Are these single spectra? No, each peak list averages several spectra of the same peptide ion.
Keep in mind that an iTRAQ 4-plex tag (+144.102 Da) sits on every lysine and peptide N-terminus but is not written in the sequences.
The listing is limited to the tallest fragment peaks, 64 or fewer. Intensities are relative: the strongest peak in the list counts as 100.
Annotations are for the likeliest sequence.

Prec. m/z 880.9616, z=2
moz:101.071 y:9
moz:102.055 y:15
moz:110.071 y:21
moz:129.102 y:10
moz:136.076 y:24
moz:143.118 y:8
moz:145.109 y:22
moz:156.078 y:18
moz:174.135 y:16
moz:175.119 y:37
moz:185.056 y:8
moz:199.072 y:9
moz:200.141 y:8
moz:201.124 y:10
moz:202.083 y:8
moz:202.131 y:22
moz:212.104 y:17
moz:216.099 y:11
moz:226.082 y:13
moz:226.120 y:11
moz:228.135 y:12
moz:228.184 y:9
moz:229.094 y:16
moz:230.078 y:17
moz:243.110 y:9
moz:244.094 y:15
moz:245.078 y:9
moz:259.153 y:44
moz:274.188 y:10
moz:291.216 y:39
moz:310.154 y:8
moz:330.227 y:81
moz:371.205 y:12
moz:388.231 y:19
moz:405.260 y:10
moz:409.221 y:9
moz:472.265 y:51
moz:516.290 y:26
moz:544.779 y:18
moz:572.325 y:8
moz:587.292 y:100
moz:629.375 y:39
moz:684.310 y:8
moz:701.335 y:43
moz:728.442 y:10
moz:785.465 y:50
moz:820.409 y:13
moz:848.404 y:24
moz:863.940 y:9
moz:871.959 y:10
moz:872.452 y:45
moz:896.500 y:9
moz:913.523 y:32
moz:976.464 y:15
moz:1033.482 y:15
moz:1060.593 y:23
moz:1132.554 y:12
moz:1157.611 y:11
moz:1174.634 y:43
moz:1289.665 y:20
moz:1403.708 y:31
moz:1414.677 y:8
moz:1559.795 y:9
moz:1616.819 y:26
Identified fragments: {"587.292": "b5", "330.227": "a3", "472.265": "b4", "785.465": "y7", "872.452": "parent-NH3^2", "259.153": "b2", "701.335": "b6", "1174.634": "y10", "629.375": "y5", "175.119": "y1", "913.523": "y8", "1403.708": "y12", "516.290": "y4", "848.404": "b7", "1060.593": "y9", "145.109": "tag ion", "202.131": "b1", "1289.665": "y11", "388.231": "y3", "230.078": "int. ND", "174.135": "a1", "1033.482": "b9", "976.464": "b8", "820.409": "a7", "371.205": "y3-NH3", "1132.554": "b10", "1157.611": "y10-NH3", "871.959": "parent-H2O^2", "274.188": "y2", "728.442": "y6", "101.071": "imm Q", "243.110": "int. QN", "896.500": "y8-NH3", "1559.795": "y14", "202.083": "int. ND-CO", "684.310": "b6-NH3"}
Rank 1: GGVNDNFQGVLQNVR, probability 99%
Mods: only the fixed ones
Elemental formula: C72[13C]3H121N24[15N]O24
Calculated mass: 1759.9087 Da
Intensity explained: 71%

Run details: Source organism: Plasmodium falciparum. MS2 fragmentation method: HCD.